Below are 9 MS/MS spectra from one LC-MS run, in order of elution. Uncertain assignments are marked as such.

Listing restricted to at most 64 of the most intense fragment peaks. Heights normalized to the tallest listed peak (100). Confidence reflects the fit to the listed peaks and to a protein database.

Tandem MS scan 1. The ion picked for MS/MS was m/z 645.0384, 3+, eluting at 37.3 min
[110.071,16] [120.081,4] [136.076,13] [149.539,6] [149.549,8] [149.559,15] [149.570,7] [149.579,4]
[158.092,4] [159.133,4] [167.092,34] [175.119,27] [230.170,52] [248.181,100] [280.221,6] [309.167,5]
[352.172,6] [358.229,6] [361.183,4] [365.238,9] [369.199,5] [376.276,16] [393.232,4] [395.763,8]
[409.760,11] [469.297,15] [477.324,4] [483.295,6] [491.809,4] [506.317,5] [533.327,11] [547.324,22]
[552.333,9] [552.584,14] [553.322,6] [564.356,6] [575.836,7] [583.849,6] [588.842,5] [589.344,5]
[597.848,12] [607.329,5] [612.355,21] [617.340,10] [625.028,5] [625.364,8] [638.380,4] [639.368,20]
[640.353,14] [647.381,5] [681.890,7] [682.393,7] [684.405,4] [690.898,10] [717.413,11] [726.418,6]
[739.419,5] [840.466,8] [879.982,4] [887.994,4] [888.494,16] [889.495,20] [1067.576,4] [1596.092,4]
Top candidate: (+229.16)-K(+229.16)GSSFQTVSALH(+57.02)R
Estimated probability: 0.90
Identified fragments: [(175.119, "y1"), (369.199, "y2"), (553.322, "y4"), (640.353, "y5"), (739.419, "y6"), (840.466, "y7"), (409.760, "b4^2+"), (483.295, "b5^2+"), (547.324, "b6^2+"), (597.848, "b7^2+"), (647.381, "b8^2+"), (690.898, "b9^2+"), (726.418, "b10^2+"), (158.092, "y1-NH3"), (352.172, "y2-NH3"), (588.842, "b7-H2O^2+"), (638.380, "b8-H2O^2+"), (681.890, "b9-H2O^2+"), (717.413, "b10-H2O^2+"), (639.368, "prec-NH3^3+"), (110.071, "H immonium"), (120.081, "F immonium"), (230.170, "whole tag"), (589.344, "b7-H2O^2+ M+1"), (682.393, "b9-H2O^2+ M+1")]

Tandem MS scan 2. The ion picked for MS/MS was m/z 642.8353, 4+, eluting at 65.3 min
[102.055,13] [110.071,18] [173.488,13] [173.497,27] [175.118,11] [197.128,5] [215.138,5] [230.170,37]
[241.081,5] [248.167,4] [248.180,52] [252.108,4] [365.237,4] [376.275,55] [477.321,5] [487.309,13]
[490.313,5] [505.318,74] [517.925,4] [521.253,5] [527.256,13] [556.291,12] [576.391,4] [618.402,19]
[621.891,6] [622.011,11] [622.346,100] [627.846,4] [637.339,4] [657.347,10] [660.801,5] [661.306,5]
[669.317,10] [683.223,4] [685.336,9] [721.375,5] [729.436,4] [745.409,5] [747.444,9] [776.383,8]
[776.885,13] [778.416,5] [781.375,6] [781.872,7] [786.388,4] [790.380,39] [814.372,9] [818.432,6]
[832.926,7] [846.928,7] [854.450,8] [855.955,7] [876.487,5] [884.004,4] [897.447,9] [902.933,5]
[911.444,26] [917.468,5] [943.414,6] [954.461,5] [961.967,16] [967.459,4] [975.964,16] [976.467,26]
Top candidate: (+229.16)-Q(-17.03)SQEEETHRLEIEEIEK(+229.16)
Estimated probability: 0.35
Could also be: (+229.16)-QSQ(-17.03)EEETHRLEIEEIEK(+229.16) (confidence 0.35)
Identified fragments, assuming the first: [(376.275, "y1"), (505.318, "y2"), (618.402, "y3"), (747.444, "y4"), (876.487, "y5"), (556.291, "b3"), (685.336, "b4"), (814.372, "b5"), (943.414, "b6"), (669.317, "b9^2+"), (790.380, "b11^2+"), (527.256, "b11^3+"), (846.928, "b12^2+"), (911.444, "b13^2+"), (975.964, "b14^2+"), (487.309, "y2-H2O"), (729.436, "y4-H2O"), (660.801, "b9-NH3^2+"), (781.375, "b11-H2O^2+"), (781.872, "b11-NH3^2+"), (902.933, "b13-NH3^2+"), (967.459, "b14-NH3^2+"), (786.388, "a5"), (102.055, "E immonium"), (110.071, "H immonium"), (230.170, "whole tag"), (661.306, "b9-NH3^2+ M+1"), (976.467, "b14^2+ M+1")]

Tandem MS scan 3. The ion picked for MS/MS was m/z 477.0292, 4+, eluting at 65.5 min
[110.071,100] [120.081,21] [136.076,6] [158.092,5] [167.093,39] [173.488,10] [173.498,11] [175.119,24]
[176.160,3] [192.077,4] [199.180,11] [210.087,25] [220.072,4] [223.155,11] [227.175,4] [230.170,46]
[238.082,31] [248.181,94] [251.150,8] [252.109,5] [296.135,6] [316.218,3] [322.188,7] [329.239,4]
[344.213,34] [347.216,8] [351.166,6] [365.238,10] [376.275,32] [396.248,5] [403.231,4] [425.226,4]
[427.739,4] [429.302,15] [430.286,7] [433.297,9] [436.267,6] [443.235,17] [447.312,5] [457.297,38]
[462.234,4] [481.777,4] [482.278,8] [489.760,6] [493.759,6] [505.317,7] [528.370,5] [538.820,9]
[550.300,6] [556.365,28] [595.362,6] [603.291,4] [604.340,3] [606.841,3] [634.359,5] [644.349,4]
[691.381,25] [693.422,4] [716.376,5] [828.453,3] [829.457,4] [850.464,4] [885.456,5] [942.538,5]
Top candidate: (+229.16)-NLVHIITH(+57.02)GEEK(+229.16)
Estimated probability: 0.75
Identified fragments: [(376.275, "y1"), (505.317, "y2"), (634.359, "y3"), (691.381, "y4"), (885.456, "y5"), (443.235, "y5^2+"), (493.759, "y6^2+"), (550.300, "y7^2+"), (606.841, "y8^2+"), (344.213, "b1"), (457.297, "b2"), (556.365, "b3"), (693.422, "b4"), (347.216, "b4^2+"), (316.218, "a1"), (429.302, "a2"), (528.370, "a3"), (199.180, "internal-II-CO"), (223.155, "internal-HI-CO"), (227.175, "internal-II"), (251.150, "internal-HI"), (252.109, "internal-H(+57.02)G"), (296.135, "internal-TH(+57.02)"), (110.071, "H immonium"), (230.170, "whole tag")]

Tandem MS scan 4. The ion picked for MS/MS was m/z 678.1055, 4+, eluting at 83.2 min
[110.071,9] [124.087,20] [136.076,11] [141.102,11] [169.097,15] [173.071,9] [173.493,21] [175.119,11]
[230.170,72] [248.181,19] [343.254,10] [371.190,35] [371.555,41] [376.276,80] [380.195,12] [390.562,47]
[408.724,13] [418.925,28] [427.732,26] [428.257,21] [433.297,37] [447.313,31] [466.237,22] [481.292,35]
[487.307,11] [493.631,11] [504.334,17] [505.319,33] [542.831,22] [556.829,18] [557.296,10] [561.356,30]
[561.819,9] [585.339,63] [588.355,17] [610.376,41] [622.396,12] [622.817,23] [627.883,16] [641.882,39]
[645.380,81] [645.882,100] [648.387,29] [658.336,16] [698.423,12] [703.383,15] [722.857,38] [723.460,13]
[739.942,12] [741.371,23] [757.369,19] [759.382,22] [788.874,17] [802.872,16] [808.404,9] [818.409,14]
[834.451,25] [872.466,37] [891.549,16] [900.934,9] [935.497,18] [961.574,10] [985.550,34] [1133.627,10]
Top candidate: (+229.16)-K(+229.16)HN(+0.98)NC(+57.02)MAEC(+57.02)LTPAIYAK(+229.16)
Estimated probability: 0.55
Could also be: (+229.16)-K(+229.16)HNN(+0.98)C(+57.02)MAEC(+57.02)LTPAIYAK(+229.16) (confidence 0.40)
Identified fragments, assuming the first: [(376.276, "y1"), (447.313, "y2"), (610.376, "y3"), (723.460, "y4"), (891.549, "y6"), (557.296, "b5^2+"), (622.817, "b6^2+"), (658.336, "b7^2+"), (722.857, "b8^2+"), (802.872, "b9^2+"), (900.934, "b11-H2O^2+"), (110.071, "H immonium"), (136.076, "Y immonium"), (230.170, "whole tag")]

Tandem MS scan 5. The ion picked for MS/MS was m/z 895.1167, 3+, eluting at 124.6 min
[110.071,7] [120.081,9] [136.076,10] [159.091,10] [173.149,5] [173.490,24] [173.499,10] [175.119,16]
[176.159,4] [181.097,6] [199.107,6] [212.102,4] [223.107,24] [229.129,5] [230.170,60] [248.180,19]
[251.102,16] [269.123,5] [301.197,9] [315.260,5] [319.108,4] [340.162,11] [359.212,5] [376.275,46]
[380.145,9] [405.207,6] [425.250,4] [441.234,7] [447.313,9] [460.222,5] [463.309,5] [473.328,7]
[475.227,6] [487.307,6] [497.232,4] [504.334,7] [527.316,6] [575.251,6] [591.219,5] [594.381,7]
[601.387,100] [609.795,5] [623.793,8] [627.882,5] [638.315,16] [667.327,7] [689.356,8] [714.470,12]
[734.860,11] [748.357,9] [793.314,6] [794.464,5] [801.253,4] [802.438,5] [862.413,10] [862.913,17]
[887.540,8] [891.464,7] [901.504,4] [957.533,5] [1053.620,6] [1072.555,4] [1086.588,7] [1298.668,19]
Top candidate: C(+57.02)SATGNPTPTLEWTGGPGGQLPQK(+229.16)
Estimated probability: 0.90
Identified fragments: [(376.275, "y1"), (504.334, "y2"), (601.387, "y3"), (301.197, "y3^2+"), (714.470, "y4"), (1053.620, "y8"), (527.316, "y8^2+"), (319.108, "b3"), (591.219, "b6"), (487.307, "y2-NH3"), (212.102, "internal-GGP"), (269.123, "internal-GNP"), (340.162, "internal-PGGQ"), (441.234, "internal-PTLE"), (159.091, "W immonium"), (230.170, "whole tag")]

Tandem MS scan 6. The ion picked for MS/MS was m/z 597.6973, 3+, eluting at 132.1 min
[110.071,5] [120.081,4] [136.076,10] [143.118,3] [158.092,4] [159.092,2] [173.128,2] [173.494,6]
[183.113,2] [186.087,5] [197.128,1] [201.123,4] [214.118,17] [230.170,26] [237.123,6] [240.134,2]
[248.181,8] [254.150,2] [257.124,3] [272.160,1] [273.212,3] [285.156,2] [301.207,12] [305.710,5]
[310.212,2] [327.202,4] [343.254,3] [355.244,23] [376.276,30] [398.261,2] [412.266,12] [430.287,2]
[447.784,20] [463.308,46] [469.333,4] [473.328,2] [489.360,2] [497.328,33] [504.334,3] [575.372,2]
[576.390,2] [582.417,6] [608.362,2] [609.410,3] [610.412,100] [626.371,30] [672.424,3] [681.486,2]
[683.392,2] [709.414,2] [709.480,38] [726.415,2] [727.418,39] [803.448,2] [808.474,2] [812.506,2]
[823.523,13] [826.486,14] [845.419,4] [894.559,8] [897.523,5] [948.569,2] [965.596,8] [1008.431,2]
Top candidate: (+229.16)-APVLVNAAVTYSK(+229.16)
Estimated probability: 0.99
Identified fragments: [(376.276, "y1"), (463.308, "y2"), (626.371, "y3"), (727.418, "y4"), (826.486, "y5"), (897.523, "y6"), (301.207, "b1"), (398.261, "b2"), (497.328, "b3"), (610.412, "b4"), (709.480, "b5"), (823.523, "b6"), (894.559, "b7"), (965.596, "b8"), (608.362, "y3-H2O"), (709.414, "y4-H2O"), (808.474, "y5-H2O"), (948.569, "b8-NH3"), (273.212, "a1"), (469.333, "a3"), (582.417, "a4"), (681.486, "a5"), (158.092, "internal-NA-CO"), (173.128, "internal-VT-CO"), (183.113, "internal-VT-H2O"), (186.087, "internal-NA"), (197.128, "internal-PV"), (201.123, "internal-VT"), (214.118, "internal-VN"), (254.150, "internal-AVT-H2O"), (257.124, "internal-NAA"), (272.160, "internal-AVT"), (285.156, "internal-VNA"), (310.212, "internal-PVL"), (327.202, "internal-LVN"), (136.076, "Y immonium"), (230.170, "whole tag")]

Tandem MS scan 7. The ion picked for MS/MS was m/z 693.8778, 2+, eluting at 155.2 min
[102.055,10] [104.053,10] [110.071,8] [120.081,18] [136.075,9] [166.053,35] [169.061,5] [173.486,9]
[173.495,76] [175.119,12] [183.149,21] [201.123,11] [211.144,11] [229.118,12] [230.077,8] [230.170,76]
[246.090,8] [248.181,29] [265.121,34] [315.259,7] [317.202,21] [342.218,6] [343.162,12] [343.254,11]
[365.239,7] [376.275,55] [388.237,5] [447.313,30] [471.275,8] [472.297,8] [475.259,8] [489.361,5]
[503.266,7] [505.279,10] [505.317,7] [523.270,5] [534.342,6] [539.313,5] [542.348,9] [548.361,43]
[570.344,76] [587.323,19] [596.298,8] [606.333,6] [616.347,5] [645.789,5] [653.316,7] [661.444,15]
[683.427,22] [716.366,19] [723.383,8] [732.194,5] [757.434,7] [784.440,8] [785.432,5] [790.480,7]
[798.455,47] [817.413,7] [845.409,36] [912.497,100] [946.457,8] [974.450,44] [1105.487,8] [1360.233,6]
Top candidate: (+229.16)-SPGVIDNPLVM(+15.99)
Estimated probability: 0.99
Identified fragments: [(166.053, "y1"), (265.121, "y2"), (475.259, "y4"), (817.413, "y7"), (317.202, "b1"), (471.275, "b3"), (570.344, "b4"), (683.427, "b5"), (798.455, "b6"), (912.497, "b7"), (102.055, "y1-CH4SO"), (201.123, "y2-CH4SO"), (542.348, "a4"), (343.162, "internal-IDN"), (104.053, "M immonium"), (230.170, "whole tag")]

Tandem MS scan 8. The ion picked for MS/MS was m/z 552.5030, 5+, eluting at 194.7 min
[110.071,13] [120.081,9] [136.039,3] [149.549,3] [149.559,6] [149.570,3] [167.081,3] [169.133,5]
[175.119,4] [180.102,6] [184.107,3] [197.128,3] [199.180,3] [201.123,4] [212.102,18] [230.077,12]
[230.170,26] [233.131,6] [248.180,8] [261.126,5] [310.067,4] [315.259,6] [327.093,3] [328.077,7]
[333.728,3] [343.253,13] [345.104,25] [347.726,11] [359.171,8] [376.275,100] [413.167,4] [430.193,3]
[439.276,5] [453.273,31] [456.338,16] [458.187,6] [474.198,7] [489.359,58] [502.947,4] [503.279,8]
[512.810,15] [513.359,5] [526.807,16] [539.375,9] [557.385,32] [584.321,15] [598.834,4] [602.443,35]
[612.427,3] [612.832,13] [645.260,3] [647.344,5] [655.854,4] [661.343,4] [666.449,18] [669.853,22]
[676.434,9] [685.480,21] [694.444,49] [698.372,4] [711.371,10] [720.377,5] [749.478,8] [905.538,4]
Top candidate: (+229.16)-IITHPNFN(+0.98)GNTLDNDIM(+15.99)LIK(+229.16)
Estimated probability: 0.98
Identified fragments: [(376.275, "y1"), (489.359, "y2"), (602.443, "y3"), (749.478, "y4"), (343.253, "b1"), (456.338, "b2"), (557.385, "b3"), (694.444, "b4"), (347.726, "b4^2+"), (905.538, "b6"), (453.273, "b6^2+"), (526.807, "b7^2+"), (584.321, "b8^2+"), (612.832, "b9^2+"), (669.853, "b10^2+"), (720.377, "b11^2+"), (685.480, "y4-CH4SO"), (539.375, "b3-H2O"), (676.434, "b4-H2O"), (661.343, "b10-NH3^2+"), (711.371, "b11-H2O^2+"), (315.259, "a1"), (666.449, "a4"), (184.107, "internal-PN-CO"), (212.102, "internal-PN"), (230.077, "internal-DN"), (233.131, "internal-IM(+15.99)-CO"), (261.126, "internal-IM(+15.99)"), (345.104, "internal-DND"), (359.171, "internal-PNF"), (458.187, "internal-LDND"), (474.198, "internal-PNFN(+0.98)"), (645.260, "internal-PNFN(+0.98)GN"), (110.071, "H immonium"), (120.081, "F immonium"), (230.170, "whole tag")]

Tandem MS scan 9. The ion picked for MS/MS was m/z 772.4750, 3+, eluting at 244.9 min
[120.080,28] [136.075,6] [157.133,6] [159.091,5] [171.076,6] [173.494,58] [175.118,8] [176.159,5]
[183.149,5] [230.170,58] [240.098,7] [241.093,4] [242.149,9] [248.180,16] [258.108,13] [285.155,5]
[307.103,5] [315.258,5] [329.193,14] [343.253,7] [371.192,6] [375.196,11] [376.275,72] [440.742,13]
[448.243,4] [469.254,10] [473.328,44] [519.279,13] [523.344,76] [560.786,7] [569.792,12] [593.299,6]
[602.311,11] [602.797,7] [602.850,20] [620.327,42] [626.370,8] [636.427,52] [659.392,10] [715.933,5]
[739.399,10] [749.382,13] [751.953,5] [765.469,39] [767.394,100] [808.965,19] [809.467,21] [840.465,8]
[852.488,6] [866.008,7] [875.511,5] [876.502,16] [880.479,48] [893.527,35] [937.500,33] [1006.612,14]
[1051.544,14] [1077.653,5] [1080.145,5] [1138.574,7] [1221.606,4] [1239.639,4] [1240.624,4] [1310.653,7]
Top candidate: (+229.16)-SSTNLK(+229.16)DILADLIPK(+229.16)
Estimated probability: 0.70
Identified fragments: [(376.275, "y1"), (473.328, "y2"), (602.850, "b7^2+"), (659.392, "b8^2+"), (715.933, "b9^2+"), (808.965, "b11^2+"), (230.170, "whole tag"), (809.467, "b11^2+ M+1")]

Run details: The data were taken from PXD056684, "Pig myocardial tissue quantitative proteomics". Sample: Sus scrofa domesticus. Experimental condition: strain: Large White; material: myocardial tissue. Proteins were proteolysed with trypsin. The fragmentation method was HCD, and the measurements were made on Orbitrap Fusion.